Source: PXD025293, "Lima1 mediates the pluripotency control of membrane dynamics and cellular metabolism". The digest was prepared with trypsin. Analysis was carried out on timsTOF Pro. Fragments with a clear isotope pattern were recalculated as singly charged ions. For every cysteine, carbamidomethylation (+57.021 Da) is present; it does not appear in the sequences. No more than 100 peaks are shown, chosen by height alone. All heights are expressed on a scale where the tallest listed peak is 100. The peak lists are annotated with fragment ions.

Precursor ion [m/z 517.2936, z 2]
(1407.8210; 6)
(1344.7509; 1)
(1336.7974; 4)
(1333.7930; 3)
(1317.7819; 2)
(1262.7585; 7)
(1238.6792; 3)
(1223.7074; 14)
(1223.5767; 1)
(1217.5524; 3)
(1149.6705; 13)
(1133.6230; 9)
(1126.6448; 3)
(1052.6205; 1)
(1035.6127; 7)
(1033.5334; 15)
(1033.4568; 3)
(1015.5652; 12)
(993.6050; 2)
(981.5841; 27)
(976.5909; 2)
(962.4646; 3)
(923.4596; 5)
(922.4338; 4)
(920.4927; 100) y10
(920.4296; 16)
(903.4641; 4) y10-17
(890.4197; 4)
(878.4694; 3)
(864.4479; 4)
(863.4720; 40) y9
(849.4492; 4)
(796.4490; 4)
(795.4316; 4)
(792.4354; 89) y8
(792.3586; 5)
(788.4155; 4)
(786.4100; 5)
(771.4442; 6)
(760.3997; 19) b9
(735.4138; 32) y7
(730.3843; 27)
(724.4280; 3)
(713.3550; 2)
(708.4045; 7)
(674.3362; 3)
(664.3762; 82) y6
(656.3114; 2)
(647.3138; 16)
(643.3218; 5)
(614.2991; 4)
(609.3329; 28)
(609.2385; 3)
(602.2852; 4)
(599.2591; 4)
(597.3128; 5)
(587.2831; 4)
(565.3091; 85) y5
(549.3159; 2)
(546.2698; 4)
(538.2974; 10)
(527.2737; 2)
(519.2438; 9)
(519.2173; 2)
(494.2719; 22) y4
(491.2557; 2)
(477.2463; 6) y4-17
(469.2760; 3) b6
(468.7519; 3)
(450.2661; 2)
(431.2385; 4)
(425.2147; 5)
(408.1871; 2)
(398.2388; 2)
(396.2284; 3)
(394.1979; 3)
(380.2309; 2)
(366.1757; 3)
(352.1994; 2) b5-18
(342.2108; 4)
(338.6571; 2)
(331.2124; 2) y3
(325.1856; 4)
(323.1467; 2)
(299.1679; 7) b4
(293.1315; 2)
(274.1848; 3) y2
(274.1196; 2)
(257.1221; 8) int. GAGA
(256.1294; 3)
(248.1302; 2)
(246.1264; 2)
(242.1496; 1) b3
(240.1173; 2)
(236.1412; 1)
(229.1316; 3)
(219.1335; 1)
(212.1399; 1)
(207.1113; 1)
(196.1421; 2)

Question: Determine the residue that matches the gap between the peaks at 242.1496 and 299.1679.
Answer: Gap 57.0183: glycine (G), residue mass 57.0215.

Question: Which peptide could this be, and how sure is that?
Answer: LGAGAVAYGVR 99%

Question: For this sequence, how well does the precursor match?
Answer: Expected m/z 517.2931; deviation +1.0 ppm.

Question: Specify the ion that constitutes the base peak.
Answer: The signal at m/z 920.4927 is annotated y10: the last 10 residues (GAGAVAYGVR), charge 1+.

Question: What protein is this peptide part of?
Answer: Prohibitin-2 (Phb2, O35129), residues 27 to 37.